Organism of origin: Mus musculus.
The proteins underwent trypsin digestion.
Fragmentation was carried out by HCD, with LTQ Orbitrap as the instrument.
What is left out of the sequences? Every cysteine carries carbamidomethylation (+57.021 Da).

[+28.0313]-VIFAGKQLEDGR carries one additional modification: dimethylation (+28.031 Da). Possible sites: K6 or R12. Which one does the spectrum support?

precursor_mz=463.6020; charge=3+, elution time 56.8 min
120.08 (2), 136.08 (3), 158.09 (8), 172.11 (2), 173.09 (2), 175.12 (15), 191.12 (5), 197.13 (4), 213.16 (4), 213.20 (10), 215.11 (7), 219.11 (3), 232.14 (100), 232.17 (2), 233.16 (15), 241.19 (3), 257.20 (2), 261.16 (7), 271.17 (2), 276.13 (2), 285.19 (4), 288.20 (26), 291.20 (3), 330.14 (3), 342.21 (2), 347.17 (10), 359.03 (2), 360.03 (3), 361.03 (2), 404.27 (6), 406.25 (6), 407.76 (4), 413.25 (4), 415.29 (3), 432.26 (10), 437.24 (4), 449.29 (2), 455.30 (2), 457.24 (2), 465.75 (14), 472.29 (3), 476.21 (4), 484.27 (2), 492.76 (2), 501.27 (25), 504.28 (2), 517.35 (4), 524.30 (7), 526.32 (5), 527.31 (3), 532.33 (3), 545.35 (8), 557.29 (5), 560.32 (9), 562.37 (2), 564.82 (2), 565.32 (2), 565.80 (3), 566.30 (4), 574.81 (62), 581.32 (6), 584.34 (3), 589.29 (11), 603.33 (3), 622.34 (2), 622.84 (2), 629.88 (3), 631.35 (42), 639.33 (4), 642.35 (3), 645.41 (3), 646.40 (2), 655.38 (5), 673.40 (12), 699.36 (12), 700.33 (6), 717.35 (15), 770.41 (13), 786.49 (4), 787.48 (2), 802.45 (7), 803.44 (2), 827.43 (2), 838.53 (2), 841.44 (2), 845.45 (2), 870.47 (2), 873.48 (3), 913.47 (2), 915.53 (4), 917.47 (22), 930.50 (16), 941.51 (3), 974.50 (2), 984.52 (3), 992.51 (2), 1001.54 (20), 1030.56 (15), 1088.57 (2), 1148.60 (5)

The fragment evidence, y1 at 175.12, y2 at 232.14 and y6 at 717.35, agrees with K6 but not with R12. Site assignment: K6 ([+28.0313]-VIFAGK[+28.0313]QLEDGR).

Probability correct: 0.90
Labelled peaks: immonium F at 120.08, y1-NH3 at 158.09, y1 at 175.12, int FA-CO at 191.12, a2 at 213.20, y2-NH3 at 215.11, int FA at 219.11, y2 at 232.14, int IF-CO at 233.16, b2 at 241.19, int K[+28.0313]Q-CO at 257.20, int IF at 261.16, int FAG at 276.13, int K[+28.0313]Q at 285.19, y3-NH3 at 330.14, int GK[+28.0313]Q at 342.21, y3 at 347.17, int AGK[+28.0313]Q at 413.25, int FAGK[+28.0313] at 432.26, y7^2 at 437.24, int GK[+28.0313]QL at 455.30, y8-NH3^2 at 457.24, y8^2 at 465.75, y4 at 476.21, y9-NH3^2 at 492.76, y9^2 at 501.27, y10-H2O^2 at 565.80, y10-NH3^2 at 566.30, y10^2 at 574.81, y5 at 589.29, y11-H2O^2 at 622.34, y11-H2O^2 isotope at 622.84, y11^2 at 631.35, y6 at 717.35, y7 at 873.48, y8-NH3 at 913.47, y8 at 930.50, y9-NH3 at 984.52, y9 at 1001.54, y10 at 1148.60